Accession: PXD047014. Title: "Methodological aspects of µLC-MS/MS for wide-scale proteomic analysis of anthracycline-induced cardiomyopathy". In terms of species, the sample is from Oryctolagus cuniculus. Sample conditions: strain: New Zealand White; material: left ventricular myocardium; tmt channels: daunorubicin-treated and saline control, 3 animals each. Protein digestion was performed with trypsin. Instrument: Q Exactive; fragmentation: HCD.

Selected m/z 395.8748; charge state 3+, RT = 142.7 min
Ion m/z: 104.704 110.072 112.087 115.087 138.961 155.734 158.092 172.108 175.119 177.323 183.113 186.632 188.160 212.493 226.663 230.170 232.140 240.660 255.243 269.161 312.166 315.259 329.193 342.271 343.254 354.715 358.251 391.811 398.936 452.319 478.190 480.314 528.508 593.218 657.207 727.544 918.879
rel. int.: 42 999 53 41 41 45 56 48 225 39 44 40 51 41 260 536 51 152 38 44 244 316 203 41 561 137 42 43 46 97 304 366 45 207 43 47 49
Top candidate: [+229.1629]-IHLDC[+45.9877]PGR (secure)
PTMs: a TMT 6/10/11-plex tag on the N-terminus and methylthio (MMTS) blocking on C5 | Backbone bonds with an ion: 7 of 7 | Observed mass: 1184.603 Da | Order taken from the database: none
Matched peaks: H immonium at 110.072; R-NH3 immonium at 112.087; y1-NH3 at 158.092; y1 at 175.119; tag ion at 230.170; y2 at 232.140; b2++ at 240.660; y3-NH3 at 312.166; a1 at 315.259; y3 at 329.193; b1 at 343.254; b4++ at 354.715; a2 at 452.319; y4 at 478.190; b2 at 480.314; y5 at 593.218